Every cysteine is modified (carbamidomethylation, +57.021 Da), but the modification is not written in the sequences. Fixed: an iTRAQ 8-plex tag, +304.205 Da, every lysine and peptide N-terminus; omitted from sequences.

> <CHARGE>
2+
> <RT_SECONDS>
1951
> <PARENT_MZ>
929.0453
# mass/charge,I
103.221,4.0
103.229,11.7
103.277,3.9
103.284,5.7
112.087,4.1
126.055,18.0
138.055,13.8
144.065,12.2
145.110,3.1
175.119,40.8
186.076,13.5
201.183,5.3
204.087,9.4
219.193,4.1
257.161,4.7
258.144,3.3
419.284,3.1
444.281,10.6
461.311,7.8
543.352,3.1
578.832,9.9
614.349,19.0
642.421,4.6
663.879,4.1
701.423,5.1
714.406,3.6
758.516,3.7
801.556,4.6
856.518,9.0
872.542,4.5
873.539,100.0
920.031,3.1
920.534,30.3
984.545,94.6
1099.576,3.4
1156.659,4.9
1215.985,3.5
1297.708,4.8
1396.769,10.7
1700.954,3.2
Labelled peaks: 175.12 y1, 701.42 y7, 984.55 y10, 1099.58 y11, 1297.71 y13, 1396.77 y14, 461.31 b1, 758.52 b4, 873.54 b5, 1156.66 b8, 578.83 b8 2+, 614.35 b9 2+, 663.88 b10 2+, 714.41 b11 2+, 257.16 y2-NH3, 543.35 b2-NH3, 642.42 b3-NH3, 856.52 b5-NH3, 920.03 precursor-H2O 2+, 920.53 precursor-NH3 2+, 258.14 int(VTG), 112.09 R-NH3 immonium
Likeliest peptide: RVVVDGPEAVTGVVR
Confidence in the match: 0.99
Theoretical neutral mass: 1856.0786 Da
Matched intensity: 74%
Cleavages seen: 9 of 14
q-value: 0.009
Source protein: Large ribosomal subunit protein eL14 domain-containing protein (PCOR1329_LOCUS17984, A0ABN9R989)
Location: 81-95
Observed mass: 1856.076 Da
Order taken from the database: G6-E8, G12-V14

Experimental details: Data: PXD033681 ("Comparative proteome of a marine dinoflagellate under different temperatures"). Sample origin: Prorocentrum donghaiense. Trizol protein extraction, reduction/alkylation, trypsin digestion, C18 desalting, iTRAQ 8-plex labelling, high-pH reversed-phase fractionation, nano-LC-MS/MS on a Q Exactive. The proteins underwent trypsin digestion. Acquisition: HCD on Q Exactive.